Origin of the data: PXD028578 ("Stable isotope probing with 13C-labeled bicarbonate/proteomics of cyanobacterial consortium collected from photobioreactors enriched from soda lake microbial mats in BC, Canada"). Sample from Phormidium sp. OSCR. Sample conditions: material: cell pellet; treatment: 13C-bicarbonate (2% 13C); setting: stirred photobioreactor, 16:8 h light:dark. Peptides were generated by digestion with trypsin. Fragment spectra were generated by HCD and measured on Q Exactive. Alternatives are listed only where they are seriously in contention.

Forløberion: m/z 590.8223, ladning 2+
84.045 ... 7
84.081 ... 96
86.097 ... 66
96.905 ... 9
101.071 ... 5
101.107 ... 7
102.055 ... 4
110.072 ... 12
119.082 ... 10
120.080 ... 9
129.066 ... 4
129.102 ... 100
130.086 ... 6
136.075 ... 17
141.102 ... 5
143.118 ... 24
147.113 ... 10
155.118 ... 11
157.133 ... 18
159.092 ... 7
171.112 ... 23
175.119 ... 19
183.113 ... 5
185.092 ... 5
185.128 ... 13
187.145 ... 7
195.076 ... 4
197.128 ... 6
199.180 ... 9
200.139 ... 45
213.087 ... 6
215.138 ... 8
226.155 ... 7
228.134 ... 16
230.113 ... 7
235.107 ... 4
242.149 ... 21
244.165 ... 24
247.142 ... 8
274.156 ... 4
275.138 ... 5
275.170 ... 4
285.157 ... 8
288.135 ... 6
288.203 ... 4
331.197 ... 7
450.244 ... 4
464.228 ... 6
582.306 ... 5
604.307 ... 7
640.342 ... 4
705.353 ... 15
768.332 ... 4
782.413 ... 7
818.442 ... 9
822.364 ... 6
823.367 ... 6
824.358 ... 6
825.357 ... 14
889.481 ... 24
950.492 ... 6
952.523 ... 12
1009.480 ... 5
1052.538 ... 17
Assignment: KYAITWSSPK
Assignment confidence: high, 99%
Elemental formula: C56H85N13O15; Monoisotopic mass: 1179.6288 Da; Intensity explained: 50%; Bonds covered: 8 of 9; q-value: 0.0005; Observed mass: 1179.630 Da; Specificity: one end was not made by the enzyme; Residues the ladder does not order: W6-S7
Peak identities:
84.045 ... 7 [n/a]
84.081 ... 96 [K-17 immonium]
86.097 ... 66 [L/I immonium]
96.905 ... 9 [n/a]
101.071 ... 5 [n/a]
101.107 ... 7 [a1]
102.055 ... 4 [n/a]
110.072 ... 12 [n/a]
119.082 ... 10 [n/a]
120.080 ... 9 [n/a]
129.066 ... 4 [n/a]
129.102 ... 100 [y1-18]
130.086 ... 6 [y1-17]
136.075 ... 17 [Y immonium]
141.102 ... 5 [n/a]
143.118 ... 24 [n/a]
147.113 ... 10 [y1]
155.118 ... 11 [n/a]
157.133 ... 18 [n/a]
159.092 ... 7 [W immonium]
171.112 ... 23 [n/a]
175.119 ... 19 [n/a]
183.113 ... 5 [n/a]
185.092 ... 5 [n/a]
185.128 ... 13 [n/a]
187.145 ... 7 [n/a]
195.076 ... 4 [n/a]
197.128 ... 6 [n/a]
199.180 ... 9 [n/a]
200.139 ... 45 [n/a]
213.087 ... 6 [n/a]
215.138 ... 8 [n/a]
226.155 ... 7 [y2-18]
228.134 ... 16 [n/a]
230.113 ... 7 [n/a]
235.107 ... 4 [n/a]
242.149 ... 21 [n/a]
244.165 ... 24 [y2]
247.142 ... 8 [n/a]
274.156 ... 4 [b2-18]
275.138 ... 5 [b2-17]
275.170 ... 4 [n/a]
285.157 ... 8 [n/a]
288.135 ... 6 [n/a]
288.203 ... 4 [n/a]
331.197 ... 7 [y3]
450.244 ... 4 [n/a]
464.228 ... 6 [n/a]
582.306 ... 5 [p-17(2+)]
604.307 ... 7 [y5]
640.342 ... 4 [n/a]
705.353 ... 15 [y6]
768.332 ... 4 [n/a]
782.413 ... 7 [n/a]
818.442 ... 9 [y7]
822.364 ... 6 [n/a]
823.367 ... 6 [n/a]
824.358 ... 6 [n/a]
825.357 ... 14 [n/a]
889.481 ... 24 [y8]
950.492 ... 6 [n/a]
952.523 ... 12 [n/a]
1009.480 ... 5 [n/a]
1052.538 ... 17 [y9]